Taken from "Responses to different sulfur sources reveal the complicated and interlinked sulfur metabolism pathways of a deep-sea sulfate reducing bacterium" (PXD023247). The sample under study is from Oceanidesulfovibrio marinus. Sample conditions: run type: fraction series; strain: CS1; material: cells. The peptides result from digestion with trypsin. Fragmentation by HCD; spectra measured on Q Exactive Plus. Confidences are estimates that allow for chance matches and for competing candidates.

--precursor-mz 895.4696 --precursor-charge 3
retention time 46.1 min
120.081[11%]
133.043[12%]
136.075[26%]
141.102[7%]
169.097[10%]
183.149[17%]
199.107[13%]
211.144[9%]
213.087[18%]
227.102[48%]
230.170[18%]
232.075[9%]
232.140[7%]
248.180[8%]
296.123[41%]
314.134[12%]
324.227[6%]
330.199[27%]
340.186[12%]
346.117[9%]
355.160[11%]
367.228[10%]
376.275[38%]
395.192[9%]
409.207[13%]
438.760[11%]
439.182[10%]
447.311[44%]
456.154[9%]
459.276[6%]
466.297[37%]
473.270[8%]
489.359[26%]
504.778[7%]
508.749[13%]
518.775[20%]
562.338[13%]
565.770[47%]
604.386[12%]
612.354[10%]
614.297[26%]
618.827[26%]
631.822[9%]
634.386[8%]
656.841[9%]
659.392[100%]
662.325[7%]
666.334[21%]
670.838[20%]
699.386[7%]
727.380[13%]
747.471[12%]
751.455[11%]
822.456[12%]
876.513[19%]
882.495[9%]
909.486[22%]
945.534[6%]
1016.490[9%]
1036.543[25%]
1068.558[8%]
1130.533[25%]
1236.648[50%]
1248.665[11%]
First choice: (tmt)-HVPAIEC(cam)PESVPAGEMFDIK(tmt)
Probability: 75%
Observed mass: 2683.387 Da
Marked peaks:
120.081[11%] (immonium F)
133.043[12%] (immonium C(cam))
136.075[26%] (?)
141.102[7%] (?)
169.097[10%] (?)
183.149[17%] (?)
199.107[13%] (?)
211.144[9%] (?)
213.087[18%] (?)
227.102[48%] (?)
230.170[18%] (whole tag)
232.075[9%] (?)
232.140[7%] (?)
248.180[8%] (?)
296.123[41%] (internal PES-18)
314.134[12%] (internal PES)
324.227[6%] (?)
330.199[27%] (?)
340.186[12%] (?)
346.117[9%] (?)
355.160[11%] (internal PAGE)
367.228[10%] (b1)
376.275[38%] (y1)
395.192[9%] (?)
409.207[13%] (?)
438.760[11%] (b6^2)
439.182[10%] (?)
447.311[44%] (?)
456.154[9%] (?)
459.276[6%] (?)
466.297[37%] (b2)
473.270[8%] (?)
489.359[26%] (y2)
504.778[7%] (?)
508.749[13%] (?)
518.775[20%] (b7^2)
562.338[13%] (?)
565.770[47%] (?)
604.386[12%] (y3)
612.354[10%] (?)
614.297[26%] (?)
618.827[26%] (y9^2)
631.822[9%] (b9^2)
634.386[8%] (b4)
656.841[9%] (?)
659.392[100%] (?)
662.325[7%] (?)
666.334[21%] (b10-18^2)
670.838[20%] (?)
699.386[7%] (?)
727.380[13%] (?)
747.471[12%] (b5)
751.455[11%] (y4)
822.456[12%] (?)
876.513[19%] (b6)
882.495[9%] (y5)
909.486[22%] (?)
945.534[6%] (?)
1016.490[9%] (?)
1036.543[25%] (b7)
1068.558[8%] (y7)
1130.533[25%] (?)
1236.648[50%] (y9)
1248.665[11%] (?)